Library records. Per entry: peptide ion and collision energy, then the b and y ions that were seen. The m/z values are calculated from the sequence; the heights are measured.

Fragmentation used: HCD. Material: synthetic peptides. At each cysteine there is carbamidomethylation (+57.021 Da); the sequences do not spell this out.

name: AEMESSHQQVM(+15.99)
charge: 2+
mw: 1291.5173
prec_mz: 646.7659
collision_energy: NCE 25
peak_list:
  166.05: 999  # y1+
  1127.48: 672  # b10+
  201.09: 537  # b2+
  1028.41: 515  # b9+
  265.12: 492  # y2+
  832.36: 393  # y7+
  546.73: 383  # y9++
  1092.44: 330  # y9+
  961.40: 301  # y8+
  514.71: 202  # b9++
  745.33: 128  # y6+
  332.13: 126  # b3+
  461.17: 112  # b4+
  900.35: 102  # b8+
  564.24: 100  # b10++
  658.30: 62  # y5+
  772.29: 47  # b7+
  393.18: 39  # y3+
  521.24: 35  # y4+
  611.25: 35  # y10++
  548.20: 24  # b5+
  481.21: 19  # y8++
  635.23: 7  # b6+
  1221.49: 6  # y10+
  416.68: 4  # y7++

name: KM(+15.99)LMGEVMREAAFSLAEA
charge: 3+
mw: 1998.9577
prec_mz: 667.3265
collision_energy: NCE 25
peak_list:
  891.44: 999  # b16++
  799.38: 867  # b14++
  855.92: 759  # b15++
  755.86: 289  # b13++
  219.10: 190  # y2+
  682.33: 178  # b12++
  955.96: 161  # b17++
  290.13: 128  # y3+
  646.81: 84  # b11++

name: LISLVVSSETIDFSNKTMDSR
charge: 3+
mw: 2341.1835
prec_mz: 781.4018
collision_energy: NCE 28
peak_list:
  908.92: 999  # y16++
  1058.52: 990  # y19++
  859.39: 618  # y15++
  958.46: 604  # y17++
  262.15: 403  # y2+
  227.18: 352  # b2+
  772.36: 307  # y13++
  1200.53: 196  # y10+
  815.87: 192  # y14++
  314.21: 162  # b3+
  175.12: 138  # y1+
  1029.58: 136  # b10+
  1015.00: 115  # y18++
  1085.50: 97  # y9+
  938.44: 96  # y8+
  707.84: 93  # y12++
  1313.62: 90  # y11+
  851.40: 88  # y7+
  1115.06: 88  # y20++
  427.29: 86  # b4+
  737.36: 80  # y6+
  1414.66: 50  # y12+
  609.27: 48  # y5+
  526.36: 38  # b5+
  508.22: 31  # y4+

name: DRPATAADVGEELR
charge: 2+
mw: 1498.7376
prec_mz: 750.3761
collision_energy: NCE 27
peak_list:
  692.86: 999  # y13++
  702.38: 302  # y6+
  798.37: 263  # b8+
  288.20: 187  # y2+
  1228.62: 166  # y12+
  272.14: 154  # b2+
  1212.55: 101  # b12+
  175.12: 69  # y1+
  614.81: 60  # y12++
  417.25: 44  # y3+
  1083.51: 34  # b11+
  683.35: 27  # b7+
  1325.63: 25  # b13+
  1060.53: 22  # y10+
  959.48: 20  # y9+
  897.44: 20  # b9+
  817.41: 19  # y7+
  603.31: 18  # y5+
  888.44: 16  # y8+
  954.46: 11  # b10+
  1131.56: 9  # y11+
  541.27: 8  # b5+
  542.26: 7  # b11++
  612.31: 7  # b6+
  606.78: 6  # b12++
  477.74: 5  # b10++
  440.23: 5  # b4+
  449.22: 5  # b9++

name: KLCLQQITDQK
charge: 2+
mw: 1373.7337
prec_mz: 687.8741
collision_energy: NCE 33
peak_list:
  275.17: 999  # y2+
  491.25: 905  # y4+
  1133.56: 584  # y9+
  147.11: 570  # y1+
  1100.58: 536  # b9+
  390.20: 486  # y3+
  771.42: 417  # b6+
  604.33: 384  # y5+
  884.50: 346  # b7+
  973.53: 291  # y8+
  242.19: 282  # b2+
  860.45: 282  # y7+
  732.39: 271  # y6+
  515.30: 244  # b4+
  1246.65: 233  # y10+
  402.22: 154  # b3+
  985.55: 121  # b8+
  493.28: 109  # b8++
  386.21: 101  # b6++
  1228.64: 74  # b10+
  322.18: 70  # b5++
  567.28: 51  # y9++
  623.83: 24  # y10++
  550.79: 17  # b9++
  442.75: 14  # b7++
  430.73: 12  # y7++

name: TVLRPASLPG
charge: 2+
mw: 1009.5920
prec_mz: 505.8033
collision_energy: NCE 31
peak_list:
  173.09: 999  # y2+
  838.51: 646  # b8+
  725.43: 157  # b7+
  201.12: 39  # b2+
  470.31: 38  # b4+
  638.40: 20  # b6+
  286.18: 17  # y3+
  419.76: 15  # b8++
  363.22: 8  # b7++
  541.30: 3  # y6+
  468.29: 3  # b9++
  314.21: 3  # b3+
  567.36: 2  # b5+
  319.70: 2  # b6++
  444.25: 2  # y5+

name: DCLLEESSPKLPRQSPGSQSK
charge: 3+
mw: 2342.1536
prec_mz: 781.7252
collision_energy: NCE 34
peak_list:
  276.06: 999  # b2+
  389.15: 427  # b3+
  705.40: 355  # y13++
  921.47: 339  # y17++
  1071.55: 338  # y10+
  978.01: 212  # y18++
  792.43: 184  # y15++
  856.95: 184  # y16++
  603.31: 154  # y6+
  234.14: 127  # y2+
  748.91: 121  # y14++
  147.11: 113  # y1+
  1184.64: 100  # y11+
  1034.56: 89  # y19++
  502.23: 73  # b4+
  536.28: 57  # y10++
  1409.79: 56  # y13+
  592.82: 47  # y11++
  690.34: 43  # y7+
  449.24: 34  # y4+
  1055.52: 29  # b19++
  362.20: 28  # y3+
  631.28: 25  # b5+
  656.87: 25  # y12++
  974.50: 21  # y9+
  1312.73: 18  # y12+
  506.26: 16  # y5+

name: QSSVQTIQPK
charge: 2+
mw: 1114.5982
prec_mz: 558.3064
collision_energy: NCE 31
peak_list:
  244.17: 999  # y2+
  714.41: 575  # y6+
  586.36: 526  # y5+
  147.11: 421  # y1+
  900.51: 317  # y8+
  216.10: 232  # b2+
  372.22: 207  # y3+
  987.55: 128  # y9+
  485.31: 120  # y4+
  813.48: 100  # y7+
  303.13: 56  # b3+
  357.71: 48  # y6++
  530.26: 31  # b5+

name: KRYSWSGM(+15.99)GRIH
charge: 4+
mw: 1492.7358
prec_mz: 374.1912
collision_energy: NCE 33
peak_list:
  156.08: 999  # y1+
  387.19: 557  # y7++
  482.28: 446  # y4+
  343.67: 442  # y6++
  315.16: 198  # y5++
  241.65: 107  # y4++
  425.26: 90  # y3+
  686.34: 59  # y6+
  535.30: 59  # b4+
  773.37: 49  # y7+
  361.19: 46  # b5++
  629.32: 45  # y5+
  285.20: 36  # b2+
  224.64: 32  # b3++
  455.89: 29  # y11+++
  448.27: 25  # b3+
  480.23: 16  # y8++
  213.13: 15  # y3++
  433.22: 14  # b7++
  409.20: 11  # b10+++
  404.71: 8  # b6++
  258.46: 7  # y7+++
  523.75: 6  # y9++
  721.38: 6  # b5+
  613.30: 5  # b10++
  143.11: 5  # b2++

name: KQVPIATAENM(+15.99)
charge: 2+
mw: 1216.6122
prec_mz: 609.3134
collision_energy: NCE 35
peak_list:
  356.23: 999  # b3+
  166.05: 968  # y1+
  280.10: 920  # y2+
  637.40: 297  # b6+
  566.37: 246  # b5+
  738.45: 185  # b7+
  938.53: 162  # b9+
  862.40: 156  # y8+
  809.49: 155  # b8+
  480.18: 135  # y4+
  257.16: 114  # b2+
  409.14: 111  # y3+
  581.22: 88  # y5+
  1052.57: 71  # b10+
  652.26: 57  # y6+
  453.28: 44  # b4+
  369.73: 39  # b7++
  405.25: 19  # b8++
  319.21: 16  # b6++
  961.47: 14  # y9+

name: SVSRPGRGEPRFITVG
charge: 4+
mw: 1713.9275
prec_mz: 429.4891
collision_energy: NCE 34
peak_list:
  510.28: 999  # y14+++
  514.28: 431  # b14+++
  393.88: 375  # b11+++
  442.91: 257  # b12+++
  480.60: 242  # b13+++
  543.31: 238  # y15+++
  643.35: 185  # y12++
  463.74: 176  # b9++
  187.11: 150  # b2+
  175.11: 90  # y2+
  430.24: 81  # b4+
  789.46: 69  # y7+
  481.27: 58  # y13+++
  547.31: 58  # b15+++
  399.22: 48  # b8++
  692.41: 35  # y6+
  663.85: 27  # b12++

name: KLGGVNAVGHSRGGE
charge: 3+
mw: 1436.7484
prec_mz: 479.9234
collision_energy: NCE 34
peak_list:
  655.33: 999  # y14++
  699.32: 881  # y7+
  598.79: 651  # y13++
  148.06: 636  # y1+
  505.24: 279  # y5+
  640.38: 251  # b7+
  321.65: 232  # y6++
  798.39: 220  # y8+
  642.30: 179  # y6+
  350.16: 178  # y7++
  569.34: 149  # b6+
  492.24: 140  # y10++
  869.42: 93  # y9+
  983.47: 86  # y10+
  399.70: 81  # y8++
  299.21: 78  # b3+
  645.85: 74  # b14++
  242.19: 57  # b2+
  541.77: 52  # y11++
  418.20: 47  # y4+
  320.69: 47  # b7++
  435.21: 44  # y9++
  796.47: 39  # b9+
  467.27: 31  # b10++
  285.17: 23  # b6++
  739.45: 19  # b8+
  205.08: 13  # y2+
  617.34: 13  # b13++

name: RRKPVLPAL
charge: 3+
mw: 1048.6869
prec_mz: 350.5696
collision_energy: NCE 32
peak_list:
  375.76: 999  # b6++
  424.28: 981  # b7++
  132.10: 740  # y1+
  459.80: 713  # b8++
  319.22: 269  # b5++
  750.51: 109  # b6+
  637.43: 104  # b5+
  313.21: 43  # b2+
  221.16: 42  # b3++
  269.68: 41  # b4++
  538.36: 35  # b4+
  203.14: 29  # y2+
  847.56: 27  # b7+
  300.19: 25  # y3+
  441.30: 21  # b3+
  157.11: 12  # b2++

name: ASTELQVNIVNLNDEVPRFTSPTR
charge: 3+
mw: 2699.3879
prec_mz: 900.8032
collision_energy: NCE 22
peak_list:
  986.52: 999  # y17++
  872.95: 730  # y15++
  1036.05: 642  # y18++
  1100.08: 526  # y19++
  823.42: 468  # y14++
  729.38: 317  # b7+
  502.25: 293  # b5+
  929.49: 257  # y16++
  630.31: 257  # b6+
  389.17: 230  # b4+
  1156.62: 204  # y20++
  709.85: 141  # y12++
  956.50: 133  # b9+
  481.26: 133  # y8++
  766.40: 103  # y13++
  843.42: 72  # b8+
  530.80: 53  # y9++
  1055.57: 52  # b10+
  595.32: 47  # y10++
  1221.14: 46  # y21++
  652.83: 41  # y11++
  159.08: 21  # b2+
  260.12: 17  # b3+
  1271.67: 16  # y22++
  1213.12: 13  # b22++
  1282.70: 9  # b12+
  1169.62: 8  # b11+
  175.12: 6  # y1+
  373.22: 5  # y3+
  460.25: 5  # y4+